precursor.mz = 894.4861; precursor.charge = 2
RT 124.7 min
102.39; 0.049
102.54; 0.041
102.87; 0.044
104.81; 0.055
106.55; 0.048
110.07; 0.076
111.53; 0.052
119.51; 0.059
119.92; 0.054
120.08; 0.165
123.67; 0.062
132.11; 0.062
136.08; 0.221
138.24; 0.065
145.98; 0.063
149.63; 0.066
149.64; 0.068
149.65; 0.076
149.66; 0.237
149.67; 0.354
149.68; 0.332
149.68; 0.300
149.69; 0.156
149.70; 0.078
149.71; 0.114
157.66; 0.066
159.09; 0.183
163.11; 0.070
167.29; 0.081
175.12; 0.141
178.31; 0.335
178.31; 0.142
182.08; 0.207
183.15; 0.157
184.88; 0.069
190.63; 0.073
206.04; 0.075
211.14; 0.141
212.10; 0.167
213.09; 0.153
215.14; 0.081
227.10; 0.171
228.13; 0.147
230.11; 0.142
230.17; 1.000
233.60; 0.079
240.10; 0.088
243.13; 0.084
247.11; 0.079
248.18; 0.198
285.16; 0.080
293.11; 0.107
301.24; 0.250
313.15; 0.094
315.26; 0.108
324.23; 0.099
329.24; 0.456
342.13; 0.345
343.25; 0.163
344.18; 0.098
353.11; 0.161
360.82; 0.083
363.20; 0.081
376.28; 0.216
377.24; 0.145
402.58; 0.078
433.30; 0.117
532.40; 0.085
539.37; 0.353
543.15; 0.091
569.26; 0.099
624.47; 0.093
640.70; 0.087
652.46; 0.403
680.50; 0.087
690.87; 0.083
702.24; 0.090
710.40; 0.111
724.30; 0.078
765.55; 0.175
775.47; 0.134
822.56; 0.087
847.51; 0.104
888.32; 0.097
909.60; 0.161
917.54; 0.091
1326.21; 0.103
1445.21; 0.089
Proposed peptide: (+229.16)-VPLILGSPEDVQEY
How sure: 99%
Alternatives: nothing close
PTMs: a TMT 6/10/11-plex tag on the N-terminus
Elemental formula: C79[13C]4H131N16[15N]O26
Theoretical neutral mass: 1786.9556 Da
Mass error: +1.2 ppm
Bonds covered: 7 of 13
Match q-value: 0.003
Observed mass: 1786.958 Da
Order taken from the database: P2-L3, P8-E13
Ions assigned:
* 182.08 = y1
* 329.24 = b1
* 539.37 = b3
* 652.46 = b4
* 765.55 = b5
* 822.56 = b6
* 909.60 = b7
* 293.11 = y2-H2O
* 301.24 = a1
* 624.47 = a4
* 136.08 = imm Y
* 230.17 = cleaved tag

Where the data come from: organism=Mus musculus. Gnotobiotic mice were colonized with a bacterial consortium, a fungal consortium, both, or kept germ-free to study how gut fungi change the host proteome. Jejunal tissue was analysed with TMT 6-plex labelling, with several samples mixed in each run. The sample: material: jejunal tissue. The digestion used trypsin. The fragmentation method was HCD, and the measurements were made on Orbitrap Fusion Lumos.